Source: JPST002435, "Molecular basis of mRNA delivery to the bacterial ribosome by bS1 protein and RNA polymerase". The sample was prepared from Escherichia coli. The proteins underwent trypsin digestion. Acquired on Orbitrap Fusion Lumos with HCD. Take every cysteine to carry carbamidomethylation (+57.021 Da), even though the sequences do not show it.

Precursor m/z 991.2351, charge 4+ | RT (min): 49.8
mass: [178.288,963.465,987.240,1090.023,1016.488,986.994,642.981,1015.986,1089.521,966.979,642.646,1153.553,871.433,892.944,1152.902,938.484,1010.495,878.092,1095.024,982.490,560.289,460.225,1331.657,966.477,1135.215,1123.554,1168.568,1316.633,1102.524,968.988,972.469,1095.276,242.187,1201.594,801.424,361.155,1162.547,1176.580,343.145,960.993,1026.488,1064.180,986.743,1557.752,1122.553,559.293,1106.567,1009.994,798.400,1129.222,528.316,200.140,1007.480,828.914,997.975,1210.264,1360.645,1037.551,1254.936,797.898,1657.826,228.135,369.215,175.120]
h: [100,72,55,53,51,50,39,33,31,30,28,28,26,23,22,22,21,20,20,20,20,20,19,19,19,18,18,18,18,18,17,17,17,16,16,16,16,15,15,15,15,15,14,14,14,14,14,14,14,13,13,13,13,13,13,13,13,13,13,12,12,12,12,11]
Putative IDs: {"VTCVVVDISKDDPEVQFSW[Oxidation]FVDDVEVHTAQTQPR": "40%", "another sequence or form": "60%"}
Fragment assignments: {"175.120": "y(1)", "343.145": "b(3)-H2O", "361.155": "b(3)", "460.225": "b(4)", "559.293": "b(5)", "797.898": "y(14)²⁺", "798.400": "y(14)²⁺ 13C", "801.424": "y(7)", "828.914": "b(15)²⁺", "871.433": "y(15)²⁺", "892.944": "b(16)²⁺", "938.484": "y(8)", "963.465": "y(16)-H2O²⁺", "966.477": "b(17)²⁺", "966.979": "b(17)²⁺ 13C", "972.469": "y(16)²⁺", "1007.480": "y(17)-NH3²⁺", "1009.994": "b(18)²⁺", "1010.495": "b(18)²⁺ 13C", "1015.986": "y(17)²⁺", "1016.488": "y(17)²⁺ 13C", "1037.551": "y(9)", "1089.521": "y(18)²⁺", "1090.023": "y(18)²⁺ 13C", "1102.524": "b(19)-NH3²⁺", "1135.215": "y(29)³⁺", "1153.553": "y(19)²⁺", "1331.657": "b(12)", "1557.752": "b(14)"}